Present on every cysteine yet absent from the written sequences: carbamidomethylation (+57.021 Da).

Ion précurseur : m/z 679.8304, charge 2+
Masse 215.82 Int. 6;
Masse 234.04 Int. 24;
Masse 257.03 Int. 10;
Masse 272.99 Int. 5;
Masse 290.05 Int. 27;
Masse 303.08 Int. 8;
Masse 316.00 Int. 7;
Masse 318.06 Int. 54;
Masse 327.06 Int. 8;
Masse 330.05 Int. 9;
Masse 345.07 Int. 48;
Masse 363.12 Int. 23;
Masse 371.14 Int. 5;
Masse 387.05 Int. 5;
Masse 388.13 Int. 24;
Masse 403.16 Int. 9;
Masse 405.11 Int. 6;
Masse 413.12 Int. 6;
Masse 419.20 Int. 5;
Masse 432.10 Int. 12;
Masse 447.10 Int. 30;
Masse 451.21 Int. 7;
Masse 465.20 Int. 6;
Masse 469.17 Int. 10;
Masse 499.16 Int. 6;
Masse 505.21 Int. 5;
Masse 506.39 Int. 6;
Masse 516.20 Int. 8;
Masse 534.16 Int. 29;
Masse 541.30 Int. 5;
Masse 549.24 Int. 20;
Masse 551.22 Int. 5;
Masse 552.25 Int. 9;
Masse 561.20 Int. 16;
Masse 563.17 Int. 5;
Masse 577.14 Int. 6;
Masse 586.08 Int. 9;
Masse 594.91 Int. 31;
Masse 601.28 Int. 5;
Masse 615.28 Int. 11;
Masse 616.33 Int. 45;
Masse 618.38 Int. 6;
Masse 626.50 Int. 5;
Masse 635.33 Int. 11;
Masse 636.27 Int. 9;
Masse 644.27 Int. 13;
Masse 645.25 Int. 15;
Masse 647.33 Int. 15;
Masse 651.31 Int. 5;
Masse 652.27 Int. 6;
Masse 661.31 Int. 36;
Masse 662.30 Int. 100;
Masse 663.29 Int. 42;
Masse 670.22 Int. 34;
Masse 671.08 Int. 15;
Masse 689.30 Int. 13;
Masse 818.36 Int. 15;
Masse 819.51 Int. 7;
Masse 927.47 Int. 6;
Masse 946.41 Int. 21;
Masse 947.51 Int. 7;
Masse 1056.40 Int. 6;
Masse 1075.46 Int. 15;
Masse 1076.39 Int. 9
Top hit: AVIEQEQEEQR - 0.99
Modifications: none; Molecular formula: C55H91N17O23; Precursor mass error: -0.8 ppm; Cleavages seen: 9 of 10; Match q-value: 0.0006; Source protein: Small subunit ribosomal protein S1 (HNR31_001781, A0A7V9Z6U8); Location: 173-183; Species: Thermaerobacillus caldiproteolyticus; Order not shown by the fragments: Q10-R11
Fragment matches:
y2: 303.08
y5 2+: 345.07
b4: 413.12
y3: 432.10
b5: 541.30
y4: 561.20
y9 2+: 594.91
y10-H2O 2+: 635.33
y10 2+: 644.27
b6-H2O: 652.27
b6: 670.22
y5: 689.30
y6: 818.36
y6 iso1: 819.51
b8: 927.47
y7: 946.41
y7 iso1: 947.51
b9: 1056.40
y8: 1075.46
y8 iso1: 1076.39

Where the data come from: The analysed material came from Thermaerobacillus caldiproteolyticus. Culture supernatant after 12 h at 55°C in casein medium; proteins precipitated with TCA/acetone, denatured in guanidine-HCl, reduced, alkylated, trypsin digested, ZipTip C18 desalted; LC-MS/MS on LTQ Orbitrap Elite. Protease: trypsin. The peptide ions were fragmented by CID; the mass spectrometer was LTQ Orbitrap Elite. Fragment m/z values are accurate only to about 0.5.